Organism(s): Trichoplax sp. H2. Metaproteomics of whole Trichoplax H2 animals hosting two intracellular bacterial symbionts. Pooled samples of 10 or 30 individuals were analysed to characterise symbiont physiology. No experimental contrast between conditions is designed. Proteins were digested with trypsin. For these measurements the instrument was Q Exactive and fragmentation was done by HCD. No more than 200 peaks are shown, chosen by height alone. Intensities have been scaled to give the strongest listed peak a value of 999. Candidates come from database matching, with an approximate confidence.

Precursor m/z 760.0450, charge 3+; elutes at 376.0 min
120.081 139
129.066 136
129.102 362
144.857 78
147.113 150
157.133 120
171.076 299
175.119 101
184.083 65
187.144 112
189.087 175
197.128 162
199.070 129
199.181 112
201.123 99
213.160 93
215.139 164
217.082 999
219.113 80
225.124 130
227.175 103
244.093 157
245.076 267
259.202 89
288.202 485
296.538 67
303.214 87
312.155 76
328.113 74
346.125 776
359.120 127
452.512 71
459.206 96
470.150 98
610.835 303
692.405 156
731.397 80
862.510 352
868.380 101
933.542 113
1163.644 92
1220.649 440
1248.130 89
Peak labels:
mz,ion
147.113,y1 +K
303.214,y2 +R
692.405,y5 +FEI
862.510,y7 +GL
933.542,y8 +A
1163.644,y10 +TE
1220.649,y11 +G
610.835,y11(2+)
217.082,b2 +TD
346.125,b3 +E
459.206,b4 +L
129.102,y1-18
199.070,b2-18
328.113,b3-18
189.087,a2
129.066,internal AG
244.093,internal QD
245.076,internal DE
359.120,internal DQD
120.081,Imm-F
Interpretation: TDELQDQDIGTEAGLFEIRK [99%]
Mods: none | Cleavages seen: 10 of 19 | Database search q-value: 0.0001 | Source protein: T-complex protein 1 subunit gamma (TRIADDRAFT_50033, B3RS97) | Residues: 334-353 | Neutral mass: 2277.113 Da